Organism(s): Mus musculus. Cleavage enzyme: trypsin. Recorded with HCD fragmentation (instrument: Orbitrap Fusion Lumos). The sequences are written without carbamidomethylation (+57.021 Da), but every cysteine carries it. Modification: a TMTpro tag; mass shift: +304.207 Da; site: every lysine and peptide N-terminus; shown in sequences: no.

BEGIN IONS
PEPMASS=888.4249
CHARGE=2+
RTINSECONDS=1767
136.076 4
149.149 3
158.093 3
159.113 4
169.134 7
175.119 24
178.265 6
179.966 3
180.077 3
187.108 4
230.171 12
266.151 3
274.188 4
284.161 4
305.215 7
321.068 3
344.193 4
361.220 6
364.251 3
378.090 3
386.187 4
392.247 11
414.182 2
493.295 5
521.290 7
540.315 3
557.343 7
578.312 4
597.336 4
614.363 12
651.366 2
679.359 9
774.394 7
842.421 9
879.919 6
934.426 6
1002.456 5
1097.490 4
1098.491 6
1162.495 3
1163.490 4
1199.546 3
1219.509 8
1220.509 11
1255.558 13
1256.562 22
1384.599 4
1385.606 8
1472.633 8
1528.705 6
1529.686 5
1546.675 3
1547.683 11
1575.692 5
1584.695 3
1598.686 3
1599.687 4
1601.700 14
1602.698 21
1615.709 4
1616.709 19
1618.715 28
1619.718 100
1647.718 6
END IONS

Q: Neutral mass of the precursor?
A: 1774.835 Da = 2 × (m/z − 1.00728).

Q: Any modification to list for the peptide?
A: No, there is none to report.

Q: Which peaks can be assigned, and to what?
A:
136.076	Y immonium
158.093	y1-NH3
175.119	y1
266.151	int(PVS-H2O)
274.188	y2
284.161	int(PVS)
305.215	whole tag
344.193	y3-NH3
361.220	y3
364.251	a1
378.090	int(CCG)
392.247	b1
414.182	int(CGPV)
493.295	a2
521.290	b2
540.315	y5-NH3
557.343	y5
578.312	b3
597.336	y6-NH3
614.363	y6
651.366	a4
679.359	b4
774.394	y7
842.421	b5
879.919	parent-NH3(2+)
934.426	y8
1002.456	b6
1097.490	y9
1162.495	b7
1163.490	b7 isotope
1219.509	b8
1220.509	b8 isotope
1255.558	y11
1384.599	y12

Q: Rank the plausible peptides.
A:
#1 SEGTYCCGPVSVR (99%)

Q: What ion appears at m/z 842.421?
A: The peak at m/z 842.421 is the ion b5, which here means the first 5 residues (SEGTY), charge 1+.

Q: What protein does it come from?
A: Protein-glutamine gamma-glutamyltransferase 2 (Tgm2, P21981), residues 365 to 377.